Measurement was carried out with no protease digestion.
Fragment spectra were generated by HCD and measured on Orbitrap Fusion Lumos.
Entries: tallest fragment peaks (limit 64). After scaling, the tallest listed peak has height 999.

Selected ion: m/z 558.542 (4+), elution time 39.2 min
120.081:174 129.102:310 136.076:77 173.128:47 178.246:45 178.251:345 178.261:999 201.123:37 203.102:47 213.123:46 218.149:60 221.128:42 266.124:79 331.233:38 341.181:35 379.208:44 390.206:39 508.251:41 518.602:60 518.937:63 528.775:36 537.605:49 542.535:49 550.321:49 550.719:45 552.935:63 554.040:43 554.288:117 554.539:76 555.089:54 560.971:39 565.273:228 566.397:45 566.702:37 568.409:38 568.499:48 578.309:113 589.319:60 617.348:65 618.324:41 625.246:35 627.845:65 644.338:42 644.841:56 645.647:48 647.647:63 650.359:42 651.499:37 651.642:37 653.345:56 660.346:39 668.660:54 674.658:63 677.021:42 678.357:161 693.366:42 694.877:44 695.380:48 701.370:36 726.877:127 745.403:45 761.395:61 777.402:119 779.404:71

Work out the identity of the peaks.
imm(F) at 120.081, y2-NH3 at 201.123, y2 at 218.149, b2 at 266.124, y3 at 331.233, b3 at 379.208, b7++ at 390.206, b4 at 508.251, y13+++ at 518.602, y13+++ isotope at 518.937, parent-H2O++++ at 554.040, parent-NH3++++ at 554.288, parent-NH3++++ isotope at 554.539, b5 at 565.273, y5 at 589.319, y16+++ at 618.324, y11-H2O++ at 644.338, y11-H2O++ isotope at 644.841, a6 at 650.359, y11++ at 653.345, b6 at 678.357, y12-CH4SO++ at 694.877, y12-CH4SO++ isotope at 695.380, y12++ at 726.877, y13-CH4SO++ at 745.403, b7-H2O at 761.395, y13++ at 777.402, b7 at 779.404

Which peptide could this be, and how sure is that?
HQLEGLTFQM(ox)KKNAEELKA
Assignment confidence: 0.99
Other candidates: none found

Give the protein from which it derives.
Apolipoprotein A-IV (APOA4, P06727), residues 236 to 254.